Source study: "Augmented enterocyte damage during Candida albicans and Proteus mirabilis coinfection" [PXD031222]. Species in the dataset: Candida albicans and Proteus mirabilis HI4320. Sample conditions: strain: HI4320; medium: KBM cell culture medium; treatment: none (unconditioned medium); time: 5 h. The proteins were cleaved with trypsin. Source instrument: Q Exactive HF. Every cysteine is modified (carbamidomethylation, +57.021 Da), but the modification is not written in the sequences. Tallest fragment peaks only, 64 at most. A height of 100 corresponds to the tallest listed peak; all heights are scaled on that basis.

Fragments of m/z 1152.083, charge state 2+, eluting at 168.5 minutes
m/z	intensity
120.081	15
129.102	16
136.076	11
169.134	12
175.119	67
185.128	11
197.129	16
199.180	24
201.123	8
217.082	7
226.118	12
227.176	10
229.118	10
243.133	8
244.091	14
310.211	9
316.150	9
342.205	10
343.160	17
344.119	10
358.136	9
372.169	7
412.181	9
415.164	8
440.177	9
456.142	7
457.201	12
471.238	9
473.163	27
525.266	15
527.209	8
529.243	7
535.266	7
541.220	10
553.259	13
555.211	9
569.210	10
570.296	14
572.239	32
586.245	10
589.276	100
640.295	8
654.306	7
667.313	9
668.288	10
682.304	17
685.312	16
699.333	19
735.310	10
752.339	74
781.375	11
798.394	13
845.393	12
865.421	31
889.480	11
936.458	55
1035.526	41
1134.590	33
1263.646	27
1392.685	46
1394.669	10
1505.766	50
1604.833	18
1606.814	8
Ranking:
#1 LIDGGNEVIEEVVALYPMADR	0.99
PTMs: none
Chemical formula: C101H163N25O34S
Monoisotopic mass: 2302.1515 Da
Explained intensity: 67%
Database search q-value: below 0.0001
Taxon: Proteus mirabilis
Order not fixed by the main ion series: G4-E7, P17-D20
Ion assignments:
120.081	15	none
129.102	16	none
136.076	11	Imm-Y
169.134	12	none
175.119	67	y1
185.128	11	int AL
197.129	16	none
199.180	24	a2
201.123	8	int ID-CO
217.082	7	none
226.118	12	none
227.176	10	b2
229.118	10	int ID
243.133	8	int IE
244.091	14	int NE
310.211	9	none
316.150	9	none
342.205	10	b3
343.160	17	int NEV
344.119	10	int DGGN
358.136	9	int GGNE
372.169	7	none
412.181	9	none
415.164	8	int PMAD
440.177	9	none
456.142	7	none
457.201	12	none
471.238	9	none
473.163	27	none
525.266	15	none
527.209	8	none
529.243	7	none
535.266	7	none
541.220	10	none
553.259	13	b6-NH3
555.211	9	none
569.210	10	none
570.296	14	none
572.239	32	none
586.245	10	none
589.276	100	y5
640.295	8	none
654.306	7	none
667.313	9	none
668.288	10	none
682.304	17	b7-NH3
685.312	16	none
699.333	19	b7
735.310	10	y6-NH3
752.339	74	y6
781.375	11	b8-NH3
798.394	13	b8
845.393	12	none
865.421	31	y7
889.480	11	none
936.458	55	y8
1035.526	41	y9
1134.590	33	y10
1263.646	27	y11
1392.685	46	y12
1394.669	10	none
1505.766	50	y13
1604.833	18	y14
1606.814	8	none